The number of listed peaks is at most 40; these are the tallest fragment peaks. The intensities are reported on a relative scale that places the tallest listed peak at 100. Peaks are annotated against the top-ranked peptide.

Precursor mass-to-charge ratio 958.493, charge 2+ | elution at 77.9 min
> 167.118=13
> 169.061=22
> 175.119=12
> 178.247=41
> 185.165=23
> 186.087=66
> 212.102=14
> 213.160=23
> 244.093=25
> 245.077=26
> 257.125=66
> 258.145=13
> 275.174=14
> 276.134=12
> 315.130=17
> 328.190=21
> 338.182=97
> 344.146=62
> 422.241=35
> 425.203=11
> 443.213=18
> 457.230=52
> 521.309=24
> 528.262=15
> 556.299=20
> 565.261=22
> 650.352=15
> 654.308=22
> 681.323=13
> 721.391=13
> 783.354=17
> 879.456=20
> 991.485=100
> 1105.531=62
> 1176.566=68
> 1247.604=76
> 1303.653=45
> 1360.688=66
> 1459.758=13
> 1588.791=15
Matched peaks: 175.119 y1+, 185.165 a2+, 186.087 int. AN, 212.102 int. NP, 213.160 b2+, 245.077 int. DE, 257.125 int. AAN, 328.190 b3+, 338.182 y2+, 344.146 int. VDE, 443.213 int. VDEV, 457.230 b4+, 556.299 b5+, 654.308 int. PNVVED, 681.323 y5+, 991.485 y8+, 1105.531 y9+, 1176.566 y10+, 1247.604 y11+, 1360.688 y12+, 1459.758 y13+, 1588.791 y14+
Possible peptides:
1) IVDEVLAANPNVVEDYR 99%
Elemental formula: C84H134N22O29
Explained intensity: 71%
Bond coverage: 11 of 16
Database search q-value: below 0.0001
Neutral mass: 1914.971 Da

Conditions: Sample organism: Moorella thermoacetica ATCC 39073. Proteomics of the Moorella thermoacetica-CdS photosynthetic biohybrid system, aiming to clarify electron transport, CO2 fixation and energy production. Sample conditions: strain: ATCC 39073. The proteins were cleaved with trypsin. Fragmentation: HCD; instrument: Orbitrap Fusion Lumos.